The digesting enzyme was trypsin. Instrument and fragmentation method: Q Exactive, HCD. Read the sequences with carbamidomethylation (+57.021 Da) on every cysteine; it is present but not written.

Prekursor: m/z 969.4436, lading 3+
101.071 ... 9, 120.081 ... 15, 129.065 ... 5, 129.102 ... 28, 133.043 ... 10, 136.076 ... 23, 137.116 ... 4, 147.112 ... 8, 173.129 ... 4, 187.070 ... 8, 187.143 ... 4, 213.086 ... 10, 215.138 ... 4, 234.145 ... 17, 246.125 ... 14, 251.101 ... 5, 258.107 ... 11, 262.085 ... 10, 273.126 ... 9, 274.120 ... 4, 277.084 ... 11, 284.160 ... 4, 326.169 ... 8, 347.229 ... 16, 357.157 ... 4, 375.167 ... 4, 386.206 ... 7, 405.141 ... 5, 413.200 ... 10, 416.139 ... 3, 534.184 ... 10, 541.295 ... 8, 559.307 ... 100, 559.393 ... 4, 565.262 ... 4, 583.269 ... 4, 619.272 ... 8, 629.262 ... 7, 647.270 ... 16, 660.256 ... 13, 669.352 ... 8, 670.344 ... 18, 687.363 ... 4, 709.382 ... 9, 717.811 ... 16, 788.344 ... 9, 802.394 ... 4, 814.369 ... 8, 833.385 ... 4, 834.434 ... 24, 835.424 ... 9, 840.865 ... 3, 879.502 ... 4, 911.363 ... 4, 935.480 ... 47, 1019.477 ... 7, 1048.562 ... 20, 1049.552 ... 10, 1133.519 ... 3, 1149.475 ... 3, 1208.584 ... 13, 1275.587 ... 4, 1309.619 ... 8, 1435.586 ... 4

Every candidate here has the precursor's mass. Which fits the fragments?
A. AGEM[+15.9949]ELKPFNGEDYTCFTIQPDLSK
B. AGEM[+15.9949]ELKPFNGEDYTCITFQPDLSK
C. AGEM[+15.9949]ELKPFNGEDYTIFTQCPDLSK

B, namely AGEM[+15.9949]ELKPFNGEDYTCITFQPDLSK.

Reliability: 99%
Fragment assignments:
mz,ion
147.11,y1
234.15,y2
347.23,y3
559.31,y5
687.36,y6
834.43,y7
935.48,y8
1048.56,y9
1208.58,y10
129.07,b2
258.11,b3
405.14,b4
534.18,b5
647.27,b6
1019.48,b9
1133.52,b10
717.81,b13^2
129.10,y1-H2O
541.30,y5-H2O
669.35,y6-H2O
670.34,y6-NH3
583.27,b6-CH4SO
629.26,b6-H2O
840.87,b15-H2O^2
101.07,a2
619.27,a6
187.07,int(GE)
187.14,int(IT-CO)
213.09,int(PD)
215.14,int(IT)
246.13,int(CI-CO)
262.09,int(TC)
274.12,int(CI)
277.08,int(EM[+15.9949])
326.17,int(PDL)
357.16,int(TCI-H2O)
375.17,int(TCI)
413.20,int(PDLS)
416.14,int(NGED)
660.26,int(PFNGED)
120.08,Imm-F
133.04,Imm-C(cam)
136.08,Imm-Y